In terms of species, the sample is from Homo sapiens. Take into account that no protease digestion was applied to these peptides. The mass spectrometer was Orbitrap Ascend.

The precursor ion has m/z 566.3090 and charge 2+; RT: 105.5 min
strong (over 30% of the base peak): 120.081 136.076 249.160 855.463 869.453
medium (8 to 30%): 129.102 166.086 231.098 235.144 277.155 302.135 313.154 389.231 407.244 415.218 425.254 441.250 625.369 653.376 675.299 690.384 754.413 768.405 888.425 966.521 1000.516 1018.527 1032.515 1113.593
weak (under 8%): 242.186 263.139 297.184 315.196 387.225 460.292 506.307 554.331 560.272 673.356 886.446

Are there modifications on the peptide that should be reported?
No, none to report.

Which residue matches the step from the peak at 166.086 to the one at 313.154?
Gap 147.068: phenylalanine (F), residue mass 147.068.

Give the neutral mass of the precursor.
(m/z − 1.00728) × 2 = 1130.603 Da.

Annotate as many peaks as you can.
136.076 -> Imm-Y; 249.160 -> a2; 855.463 -> y7; 120.081 -> Imm-F; 441.250 -> y3; 166.086 -> y1; 302.135 -> internal TEA; 1000.516 -> y8-H2O; 277.155 -> b2; 625.369 -> y5; 754.413 -> y6; 231.098 -> internal TE; 966.521 -> b8; 415.218 -> internal TEAI; 1018.527 -> y8; 313.154 -> y2; 460.292 -> internal AIKF; 242.186 -> internal IK; 673.356 -> b6-H2O; 560.272 -> b5-H2O; 554.331 -> y4

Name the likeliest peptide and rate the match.
LYTEAIKFF [99%]
Apparently also in the isolation window: VYTDFAFRI, charge 2, m/z 566.30; its peaks: 263.139 -> b2; 506.307 -> y4; 653.376 -> y5; 768.405 -> y6; 869.453 -> y7; 1032.515 -> y8